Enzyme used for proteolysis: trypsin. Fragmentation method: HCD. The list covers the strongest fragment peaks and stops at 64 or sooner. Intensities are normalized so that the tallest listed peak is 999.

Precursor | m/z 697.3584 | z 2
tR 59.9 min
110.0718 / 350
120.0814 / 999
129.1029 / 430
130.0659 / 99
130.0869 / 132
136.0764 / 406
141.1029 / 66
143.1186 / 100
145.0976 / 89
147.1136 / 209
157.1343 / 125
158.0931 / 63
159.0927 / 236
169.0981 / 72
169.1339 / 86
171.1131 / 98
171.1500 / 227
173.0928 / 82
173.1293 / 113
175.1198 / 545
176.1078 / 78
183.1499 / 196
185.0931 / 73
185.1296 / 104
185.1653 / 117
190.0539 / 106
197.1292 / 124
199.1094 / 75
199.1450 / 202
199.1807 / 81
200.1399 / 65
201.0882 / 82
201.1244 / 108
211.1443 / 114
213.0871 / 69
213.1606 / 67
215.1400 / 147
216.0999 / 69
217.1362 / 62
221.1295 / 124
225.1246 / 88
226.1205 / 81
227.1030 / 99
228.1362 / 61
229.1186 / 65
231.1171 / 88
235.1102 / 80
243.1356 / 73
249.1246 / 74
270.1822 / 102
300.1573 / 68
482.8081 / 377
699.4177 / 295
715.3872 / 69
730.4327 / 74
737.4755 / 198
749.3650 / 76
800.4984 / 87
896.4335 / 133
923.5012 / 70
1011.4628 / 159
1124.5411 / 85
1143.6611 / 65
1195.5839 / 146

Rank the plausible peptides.
#1 VVALDFSENMLR [0.99]

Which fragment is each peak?
120.0814  imm. F
158.0931  y_1-NH3
171.1500  a_2
175.1198  y_1
199.1450  b_2
270.1822  b_3
300.1573  internal-ALD
749.3650  y_6
896.4335  y_7
1011.4628  y_8
1124.5411  y_9
1195.5839  y_10

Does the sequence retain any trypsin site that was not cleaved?
Zero.